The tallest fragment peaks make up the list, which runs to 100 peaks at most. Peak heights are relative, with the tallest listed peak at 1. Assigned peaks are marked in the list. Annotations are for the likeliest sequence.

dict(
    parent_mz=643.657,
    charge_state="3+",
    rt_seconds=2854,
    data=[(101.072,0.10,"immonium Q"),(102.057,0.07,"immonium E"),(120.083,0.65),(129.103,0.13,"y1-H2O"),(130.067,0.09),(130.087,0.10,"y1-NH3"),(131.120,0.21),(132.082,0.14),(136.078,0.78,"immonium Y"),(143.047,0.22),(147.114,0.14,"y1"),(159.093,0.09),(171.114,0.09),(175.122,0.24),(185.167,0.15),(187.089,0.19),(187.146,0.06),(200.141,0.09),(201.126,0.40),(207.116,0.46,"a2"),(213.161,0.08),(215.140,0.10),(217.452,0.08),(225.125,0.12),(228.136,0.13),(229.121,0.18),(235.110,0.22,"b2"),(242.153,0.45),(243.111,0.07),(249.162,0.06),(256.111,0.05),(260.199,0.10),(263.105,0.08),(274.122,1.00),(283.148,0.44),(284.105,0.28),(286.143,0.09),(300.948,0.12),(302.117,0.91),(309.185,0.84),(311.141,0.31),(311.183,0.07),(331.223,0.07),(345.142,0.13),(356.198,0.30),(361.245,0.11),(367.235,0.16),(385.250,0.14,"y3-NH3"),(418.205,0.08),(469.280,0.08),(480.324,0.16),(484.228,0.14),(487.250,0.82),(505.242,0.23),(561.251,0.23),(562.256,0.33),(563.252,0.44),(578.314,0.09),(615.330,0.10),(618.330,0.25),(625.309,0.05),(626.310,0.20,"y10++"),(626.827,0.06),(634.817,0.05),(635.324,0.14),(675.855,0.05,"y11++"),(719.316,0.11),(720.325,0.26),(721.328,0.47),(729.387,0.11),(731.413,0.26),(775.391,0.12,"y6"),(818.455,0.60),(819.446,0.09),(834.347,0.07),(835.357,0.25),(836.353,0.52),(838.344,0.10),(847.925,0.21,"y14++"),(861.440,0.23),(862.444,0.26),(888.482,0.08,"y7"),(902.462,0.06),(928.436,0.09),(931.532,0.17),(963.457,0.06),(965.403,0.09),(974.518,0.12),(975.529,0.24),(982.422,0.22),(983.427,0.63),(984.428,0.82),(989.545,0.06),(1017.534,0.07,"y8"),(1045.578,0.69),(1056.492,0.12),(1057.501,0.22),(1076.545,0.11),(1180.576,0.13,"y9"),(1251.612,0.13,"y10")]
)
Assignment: AYSEQVAYEIDEEVRK - 0.90
Mods: none | Chemical formula: C84H129N21O31 | Cleavages seen: 8 of 15 | Protein: ATP-dependent zinc metalloprotease FtsH (ftsH, A0A4R9CGJ7) | Protein positions: 570-585 | Protein's organism: Carnobacterium divergens | Precursor neutral mass: 1927.949 Da | Order not shown by the fragments: A1-Y2, S3-Q5, D11-R15
Probable co-eluting peptide: LQNLSLLSGGER (2+), giving b2 242.153, b3 356.198, y4 418.205, b4 469.280, y5 505.242, y7 731.413, y9 931.532

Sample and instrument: Sample conditions: material: bacterial cells; medium: meat simulation medium; time: exponential growth phase. Digestion protease: trypsin. MS instrument: Q Exactive HF-X | fragmentation: HCD.